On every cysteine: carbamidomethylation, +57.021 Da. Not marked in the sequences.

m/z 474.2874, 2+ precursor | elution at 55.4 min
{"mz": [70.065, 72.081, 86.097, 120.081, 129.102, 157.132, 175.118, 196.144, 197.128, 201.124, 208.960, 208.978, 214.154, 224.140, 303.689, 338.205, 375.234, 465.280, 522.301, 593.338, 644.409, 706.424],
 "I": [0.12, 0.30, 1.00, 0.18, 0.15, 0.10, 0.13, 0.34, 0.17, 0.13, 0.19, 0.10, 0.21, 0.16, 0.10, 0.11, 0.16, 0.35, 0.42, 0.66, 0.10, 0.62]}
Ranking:
* QLLAFISR (near certain, 99%)
Elemental formula: C44H74N12O11
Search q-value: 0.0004
Organism: Amycolatopsis mediterranei
Order taken from the database: Q1-L2, I6-S7
Peak labels: 175.118: y1, 375.234: y3, 522.301: y4, 593.338: y5, 706.424: y6, 224.140: b2-H2O, 338.205: b3-NH3, 214.154: a2, 465.280: parent-H2O 2+, 201.124: int IS, 86.097: imm(L/I), 120.081: imm(F)

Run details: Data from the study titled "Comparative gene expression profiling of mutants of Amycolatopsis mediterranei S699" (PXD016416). The sample derives from Amycolatopsis mediterranei S699. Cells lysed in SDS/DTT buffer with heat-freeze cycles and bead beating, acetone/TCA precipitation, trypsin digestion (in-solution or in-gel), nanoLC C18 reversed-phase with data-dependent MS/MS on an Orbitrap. Sample details: material: cells. Cleavage enzyme: trypsin. The instrument in this experiment was Q Exactive.